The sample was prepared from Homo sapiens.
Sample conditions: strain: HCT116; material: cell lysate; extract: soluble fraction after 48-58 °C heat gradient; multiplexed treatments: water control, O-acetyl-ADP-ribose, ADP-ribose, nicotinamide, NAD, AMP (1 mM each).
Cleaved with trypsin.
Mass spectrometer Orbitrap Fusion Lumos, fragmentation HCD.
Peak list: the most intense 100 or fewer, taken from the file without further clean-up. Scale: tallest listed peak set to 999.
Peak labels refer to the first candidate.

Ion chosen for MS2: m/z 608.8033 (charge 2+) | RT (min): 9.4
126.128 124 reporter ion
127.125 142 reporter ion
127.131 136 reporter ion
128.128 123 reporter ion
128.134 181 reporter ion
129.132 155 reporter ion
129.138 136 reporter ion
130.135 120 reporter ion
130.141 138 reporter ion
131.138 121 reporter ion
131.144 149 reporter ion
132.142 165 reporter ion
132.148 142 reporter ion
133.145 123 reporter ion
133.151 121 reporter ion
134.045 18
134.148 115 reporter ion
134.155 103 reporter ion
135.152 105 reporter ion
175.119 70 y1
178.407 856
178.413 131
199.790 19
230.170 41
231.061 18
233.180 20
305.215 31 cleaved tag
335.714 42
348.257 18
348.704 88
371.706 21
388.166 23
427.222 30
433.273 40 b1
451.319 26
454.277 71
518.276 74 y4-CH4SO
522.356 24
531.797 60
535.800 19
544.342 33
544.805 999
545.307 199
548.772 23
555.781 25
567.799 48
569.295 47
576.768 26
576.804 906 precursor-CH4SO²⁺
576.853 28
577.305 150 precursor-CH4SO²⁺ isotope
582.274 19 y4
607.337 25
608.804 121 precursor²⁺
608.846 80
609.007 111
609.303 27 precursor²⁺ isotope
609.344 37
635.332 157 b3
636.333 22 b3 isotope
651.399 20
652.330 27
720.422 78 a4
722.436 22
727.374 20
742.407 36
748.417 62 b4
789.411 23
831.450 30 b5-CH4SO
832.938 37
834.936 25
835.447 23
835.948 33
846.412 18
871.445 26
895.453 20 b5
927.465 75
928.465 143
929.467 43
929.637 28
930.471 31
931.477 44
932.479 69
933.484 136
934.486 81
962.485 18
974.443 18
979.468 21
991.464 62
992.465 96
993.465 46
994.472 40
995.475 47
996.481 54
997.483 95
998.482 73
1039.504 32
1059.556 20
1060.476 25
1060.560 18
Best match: [+304.2071]-QSDIM[+15.9949]M[+15.9949]R [0.90]
PTMs: a TMTpro tag on the N-terminus, oxidation on M5 and oxidation on M6; Elemental formula: C42[13C]7H86N12[15N]2O17S2; Theoretical neutral mass: 1215.5912 Da; Explained intensity: 47%; Backbone bonds with an ion: 5 of 6; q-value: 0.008; Protein match: Pleckstrin homology domain-containing family A member 1 (PLEKHA1, Q9HB21); Taxon: Homo sapiens; Precursor neutral mass: 1215.592 Da; Residues the ladder does not order: S2-D3